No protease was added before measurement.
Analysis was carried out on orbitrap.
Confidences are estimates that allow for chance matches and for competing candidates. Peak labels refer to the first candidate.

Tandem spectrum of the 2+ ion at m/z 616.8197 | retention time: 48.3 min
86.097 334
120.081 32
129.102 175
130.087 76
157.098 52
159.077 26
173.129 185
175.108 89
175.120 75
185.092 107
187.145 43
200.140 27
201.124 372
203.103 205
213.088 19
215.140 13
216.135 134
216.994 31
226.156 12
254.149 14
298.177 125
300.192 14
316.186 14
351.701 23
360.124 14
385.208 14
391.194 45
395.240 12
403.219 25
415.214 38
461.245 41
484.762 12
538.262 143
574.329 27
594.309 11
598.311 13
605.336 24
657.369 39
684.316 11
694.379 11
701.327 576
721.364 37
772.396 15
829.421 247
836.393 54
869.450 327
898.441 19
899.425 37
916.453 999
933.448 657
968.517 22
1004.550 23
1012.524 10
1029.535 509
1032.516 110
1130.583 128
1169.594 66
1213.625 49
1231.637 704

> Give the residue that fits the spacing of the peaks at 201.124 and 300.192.
The gap equals 99.068 and corresponds to valine (V), which has a residue mass of 99.068.

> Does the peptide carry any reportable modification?
Yes, oxidation on M6.

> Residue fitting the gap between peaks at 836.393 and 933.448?
Subtraction gives 97.055, which matches the residue mass of proline (P) (97.053).

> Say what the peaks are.
| m/z | ion |
|---|---|
| 175.120 | y1 |
| 461.245 | y4 |
| 574.329 | y5 |
| 721.364 | y6 |
| 836.393 | y7 |
| 933.448 | y8 |
| 1032.516 | y9 |
| 201.124 | b2 |
| 300.192 | b3 |
| 772.396 | b7 |
| 657.369 | y6-CH4SO |
| 869.450 | y8-CH4SO |
| 968.517 | y9-CH4SO |
| 173.129 | a2 |
| 360.124 | PDM[Oxidation] internal |
| 86.097 | immonium L/I |

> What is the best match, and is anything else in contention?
{"TVVPDM[Oxidation]LSAQR": "very strong, 99%"}
Likely interfering peptide: TTISKYFSER [z=2] - b2 203.103, b3 316.186, y3 391.194, b4 403.219, y4 538.262, b6 694.379, y5 701.327, y6 829.421, y7 916.453, y8 1029.535, y9 1130.583